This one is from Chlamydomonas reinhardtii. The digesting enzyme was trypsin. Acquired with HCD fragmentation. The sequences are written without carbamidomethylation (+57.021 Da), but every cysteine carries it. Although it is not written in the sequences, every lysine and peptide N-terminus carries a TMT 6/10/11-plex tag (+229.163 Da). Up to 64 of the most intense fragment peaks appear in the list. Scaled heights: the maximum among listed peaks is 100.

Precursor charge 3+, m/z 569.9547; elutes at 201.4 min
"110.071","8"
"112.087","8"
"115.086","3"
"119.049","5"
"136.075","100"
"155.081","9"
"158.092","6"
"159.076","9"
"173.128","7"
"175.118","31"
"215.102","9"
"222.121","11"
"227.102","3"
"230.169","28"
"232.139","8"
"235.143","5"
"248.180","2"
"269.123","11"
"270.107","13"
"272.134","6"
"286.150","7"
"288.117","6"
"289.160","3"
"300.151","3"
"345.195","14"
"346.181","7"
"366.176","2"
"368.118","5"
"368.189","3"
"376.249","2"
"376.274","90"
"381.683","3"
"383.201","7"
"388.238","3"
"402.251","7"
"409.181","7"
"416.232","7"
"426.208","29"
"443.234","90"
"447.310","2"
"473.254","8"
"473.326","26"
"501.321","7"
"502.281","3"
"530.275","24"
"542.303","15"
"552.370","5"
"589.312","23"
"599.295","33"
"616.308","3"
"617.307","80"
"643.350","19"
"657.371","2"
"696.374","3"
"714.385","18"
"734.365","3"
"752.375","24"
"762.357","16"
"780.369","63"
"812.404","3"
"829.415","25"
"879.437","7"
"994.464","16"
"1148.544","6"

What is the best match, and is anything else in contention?
DAGGSYVDATVPGNR - 0.99

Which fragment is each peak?
112.087 (immonium R-NH3), 136.075 (immonium Y), 155.081 (internal-PG), 158.092 (y1-NH3), 175.118 (y1), 215.102 (internal-VD), 222.121 (y4^2), 230.169 (whole tag), 269.123 (internal-PGN), 270.107 (internal-DAT-H2O), 272.134 (y2-NH3), 288.117 (internal-DAT), 289.160 (y2), 345.195 (b1), 346.181 (y3), 368.189 (internal-VPGN), 388.238 (a2), 416.232 (b2), 426.208 (y4-NH3), 443.234 (y4), 473.254 (b3), 502.281 (a4), 530.275 (b4), 542.303 (y5), 589.312 (a5), 599.295 (b5-H2O), 617.307 (b5), 643.350 (y6), 696.374 (y7-H2O), 714.385 (y7), 752.375 (a6), 762.357 (b6-H2O), 780.369 (b6), 829.415 (y8), 879.437 (b7), 994.464 (b8), 1148.544 (b10-H2O)

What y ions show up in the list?
y1, y2, y3, y4, y5, y6, y7 and y8.

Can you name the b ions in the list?
b1, b2, b3, b4, b5, b6, b7 and b8.

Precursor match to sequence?
Calc. m/z 569.9548, error -0.2 ppm.